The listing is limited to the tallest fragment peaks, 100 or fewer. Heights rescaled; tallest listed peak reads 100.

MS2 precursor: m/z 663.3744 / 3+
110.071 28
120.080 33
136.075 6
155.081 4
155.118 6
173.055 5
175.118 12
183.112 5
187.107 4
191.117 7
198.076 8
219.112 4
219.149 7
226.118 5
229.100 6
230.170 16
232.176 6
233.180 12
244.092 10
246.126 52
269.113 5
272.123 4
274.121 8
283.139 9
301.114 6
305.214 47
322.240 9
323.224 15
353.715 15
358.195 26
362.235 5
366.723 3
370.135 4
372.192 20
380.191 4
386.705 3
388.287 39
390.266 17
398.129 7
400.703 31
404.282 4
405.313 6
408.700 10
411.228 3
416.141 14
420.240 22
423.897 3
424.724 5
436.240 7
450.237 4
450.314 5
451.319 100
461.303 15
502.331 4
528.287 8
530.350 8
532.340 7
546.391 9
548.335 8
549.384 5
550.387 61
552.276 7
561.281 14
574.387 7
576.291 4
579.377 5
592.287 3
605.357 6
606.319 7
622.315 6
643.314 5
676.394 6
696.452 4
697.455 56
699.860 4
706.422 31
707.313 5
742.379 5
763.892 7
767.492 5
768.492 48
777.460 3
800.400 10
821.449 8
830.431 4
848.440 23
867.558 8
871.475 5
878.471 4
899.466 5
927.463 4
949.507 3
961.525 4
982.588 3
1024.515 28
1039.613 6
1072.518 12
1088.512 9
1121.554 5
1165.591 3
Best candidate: C[+57.0215]LK[+304.2071]DGAGDVAFVK[+304.2071] (prob. 0.99)
Chemical formula: C76[13C]14H148N18[15N]4O25S; Mass error: -2.2 ppm; Cleavages seen: 11 of 12; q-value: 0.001; Protein match: Serotransferrin (TF, P02787); Neutral mass: 1987.101 Da; Order taken from the database: C1-L2
Fragment ions: 120.080 imm(F); 244.092 internal-DGA; 246.126 a2; 272.123 internal-GDV; 274.121 b2; 301.114 internal-DGAG; 305.214 whole tag; 353.715 b3^2; 411.228 b4^2; 451.319 y1; 550.387 y2; 552.276 b8-H2O^2; 561.281 b8^2; 605.357 internal-K[+304.2071]DG; 676.394 internal-K[+304.2071]DGA; 697.455 y3; 706.422 b3; 768.492 y4; 821.449 b4; 867.558 y5; 878.471 b5; 949.507 b6; 982.588 y6; 1039.613 y7; 1121.554 b8

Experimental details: The sample originates from Homo sapiens. Proteins were digested with trypsin. Precursors were fragmented using HCD; instrument: Orbitrap Exploris 480.